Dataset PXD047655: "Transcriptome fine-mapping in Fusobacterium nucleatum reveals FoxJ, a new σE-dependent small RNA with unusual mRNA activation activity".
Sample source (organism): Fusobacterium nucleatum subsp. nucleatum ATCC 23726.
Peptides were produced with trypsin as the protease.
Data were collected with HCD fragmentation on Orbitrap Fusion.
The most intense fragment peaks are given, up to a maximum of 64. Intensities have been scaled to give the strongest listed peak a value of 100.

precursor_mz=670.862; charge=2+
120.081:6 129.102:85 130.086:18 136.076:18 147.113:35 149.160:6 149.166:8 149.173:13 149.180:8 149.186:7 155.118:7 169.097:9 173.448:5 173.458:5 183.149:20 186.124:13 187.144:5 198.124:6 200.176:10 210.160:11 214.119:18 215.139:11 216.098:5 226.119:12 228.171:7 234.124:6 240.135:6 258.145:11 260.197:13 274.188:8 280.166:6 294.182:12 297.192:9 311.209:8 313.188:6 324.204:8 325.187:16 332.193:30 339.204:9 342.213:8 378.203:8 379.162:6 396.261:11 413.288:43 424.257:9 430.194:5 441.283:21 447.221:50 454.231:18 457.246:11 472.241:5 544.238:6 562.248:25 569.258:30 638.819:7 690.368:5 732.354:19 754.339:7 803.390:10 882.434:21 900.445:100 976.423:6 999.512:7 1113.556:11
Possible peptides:
1. KVNVPAGIDDGQK 99%
Modified residues: none | Monoisotopic mass: 1339.7096 Da | Cleavages seen: 9 of 12 | From protein: Chaperone protein DnaJ (dnaJ, Q8RH03) | Species: Fusobacterium nucleatum | Neutral mass: 1339.709 Da | Stretches of unproven order: K1-V2, G7-I8, G11-Q12
Peak identities: y_9 900.445, y_1-H2O 129.102, y_4 447.221, a_4 413.288, y_1 147.113, internal PAGIDD 569.258, y_3 332.193, y_5 562.248, y_9-H2O 882.434, b_4 441.283, y_7 732.354, internal PAGID 454.231, y_1-NH3 130.086, internal VN 214.119, b_3-NH3 325.187, internal VN-CO 186.124, internal PAG 226.119, y_2-NH3 258.145, b_2-H2O 210.160, y_11 1113.556, a_2 200.176, y_8 803.390, internal PAGI 339.204, internal PA 169.097, b_4-NH3 424.257, b_3 342.213, b_3-H2O 324.204, y_10 999.512, b_2 228.171, y_5-H2O 544.238, internal VNV 313.188, y_4-NH3 430.194